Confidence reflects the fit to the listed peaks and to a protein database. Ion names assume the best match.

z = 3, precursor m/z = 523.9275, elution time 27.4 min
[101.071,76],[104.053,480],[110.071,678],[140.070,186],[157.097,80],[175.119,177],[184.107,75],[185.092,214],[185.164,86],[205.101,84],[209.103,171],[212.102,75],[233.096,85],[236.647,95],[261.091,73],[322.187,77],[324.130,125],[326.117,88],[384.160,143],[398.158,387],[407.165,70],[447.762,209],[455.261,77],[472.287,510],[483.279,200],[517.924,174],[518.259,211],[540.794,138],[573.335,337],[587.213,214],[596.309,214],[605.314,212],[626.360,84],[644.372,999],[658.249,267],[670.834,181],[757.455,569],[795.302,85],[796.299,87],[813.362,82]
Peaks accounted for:
* 101.071 = a1
* 104.053 = M immonium
* 110.071 = H immonium
* 157.097 = int. PS-CO
* 175.119 = y1
* 185.092 = int. PS
* 205.101 = int. TM-CO
* 209.103 = int. AH
* 212.102 = b2-H2O
* 233.096 = int. TM
* 236.647 = y4++
* 261.091 = int. ME
* 322.187 = int. AHI
* 324.130 = int. DAH
* 398.158 = b7-H2O++
* 407.165 = b7++
* 447.762 = y8++
* 455.261 = y4-NH3
* 472.287 = y4
* 483.279 = y9++
* 517.924 = p-H2O+++
* 518.259 = p-H2O+++ 13C
* 540.794 = y10++
* 573.335 = y5
* 587.213 = b5-H2O
* 596.309 = y11-H2O++
* 605.314 = y11++
* 626.360 = y6-H2O
* 644.372 = y6
* 658.249 = b6-H2O
* 670.834 = y12++
* 757.455 = y7
* 795.302 = b7-H2O
* 796.299 = b7-NH3
Plausible peptides:
#1 QTMEDAHIATPSLR (firm)
Modifications: none
Elemental formula: C65H108N20O23S
Share of listed intensity explained: 92%
Bonds covered: 10 of 13
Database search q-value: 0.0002
Protein match: protein-serine/threonine phosphatase (BN1205_023300, B9Q4R2)
Residues: 37-50
Measured neutral mass: 1568.761 Da
Residues whose order the peaks leave open: Q1-T2, P11-L13

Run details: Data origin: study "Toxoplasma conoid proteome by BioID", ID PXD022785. This sample is of Toxoplasma gondii RH origin. The study sought to identify conoid-associated proteins in Toxoplasma gondii tachyzoites by proximity biotinylation (BioID). Three apical bait proteins (SAS6L, RNG2, MORN3) were fused to the biotin ligase BirA*, and streptavidin-enriched proteins were compared with those from the untagged parental line by label-free spectral counting. Conditions of this sample: strain: RH Δku80 TATi; material: tachyzoites; treatment: biotin; dose: 150 µM; time: 24 h; medium: ED1 medium in human foreskin fibroblasts; extract: streptavidin pulldown. The protein sample was treated with trypsin for digestion. The instrument used was Q Exactive.